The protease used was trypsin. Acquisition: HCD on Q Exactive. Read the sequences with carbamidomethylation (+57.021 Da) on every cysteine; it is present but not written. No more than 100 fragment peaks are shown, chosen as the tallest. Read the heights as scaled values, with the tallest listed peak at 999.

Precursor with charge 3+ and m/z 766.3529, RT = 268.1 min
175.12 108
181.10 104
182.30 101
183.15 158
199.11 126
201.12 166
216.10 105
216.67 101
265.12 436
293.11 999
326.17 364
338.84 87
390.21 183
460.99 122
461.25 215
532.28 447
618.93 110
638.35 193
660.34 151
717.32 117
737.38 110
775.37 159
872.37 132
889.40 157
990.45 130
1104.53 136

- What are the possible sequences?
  {"YEVPIDFPTMNTNDQAATNR": "firm, 99%"}

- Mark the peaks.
  175.12 -> y1, 181.10 -> internal PT-H2O, 199.11 -> internal PT, 216.10 -> internal NT, 265.12 -> a2, 293.11 -> b2, 326.17 -> internal EVP, 390.21 -> y3, 461.25 -> y4, 532.28 -> y5, 660.34 -> y6, 717.32 -> y13++, 775.37 -> y7, 889.40 -> y8, 990.45 -> y9

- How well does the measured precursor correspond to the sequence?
  Taking 766.3549 as the calculated m/z, the error equals -2.7 ppm.

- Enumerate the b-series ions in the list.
  b2.